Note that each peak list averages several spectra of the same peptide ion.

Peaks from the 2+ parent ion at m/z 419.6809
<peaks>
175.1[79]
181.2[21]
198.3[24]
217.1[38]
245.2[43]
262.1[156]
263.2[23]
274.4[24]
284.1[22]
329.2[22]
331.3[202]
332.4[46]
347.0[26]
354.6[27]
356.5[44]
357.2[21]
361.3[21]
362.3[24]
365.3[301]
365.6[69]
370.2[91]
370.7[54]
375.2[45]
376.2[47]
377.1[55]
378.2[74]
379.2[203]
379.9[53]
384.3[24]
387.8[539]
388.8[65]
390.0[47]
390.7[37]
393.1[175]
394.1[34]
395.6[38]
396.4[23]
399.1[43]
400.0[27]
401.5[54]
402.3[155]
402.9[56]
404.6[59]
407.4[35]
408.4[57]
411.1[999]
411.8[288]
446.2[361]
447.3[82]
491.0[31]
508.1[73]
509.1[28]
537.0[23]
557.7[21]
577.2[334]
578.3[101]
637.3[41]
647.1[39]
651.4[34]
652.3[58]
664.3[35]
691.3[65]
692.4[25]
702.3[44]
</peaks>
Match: M[Oxidation]NMDGVR
Match confidence: confident
Formula: C31H55N11O12S2
Cleavages seen: 5 of 6
Species: Escherichia coli
Peak labels: 175.1 = y1, 331.3 = y3, 446.2 = y4, 577.2 = y5, 691.3 = y6, 262.1 = b2, 393.1 = b3, 508.1 = b4, 664.3 = b6, 365.3 = a3, 394.1 = b3+i, 447.3 = y4+i, 509.1 = b4+i, 578.3 = y5+i, 692.4 = y6+i

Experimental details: Source species: Escherichia coli. Fragmentation technique: CID. Fragments were measured at unit resolution, so match them within 0.5 m/z.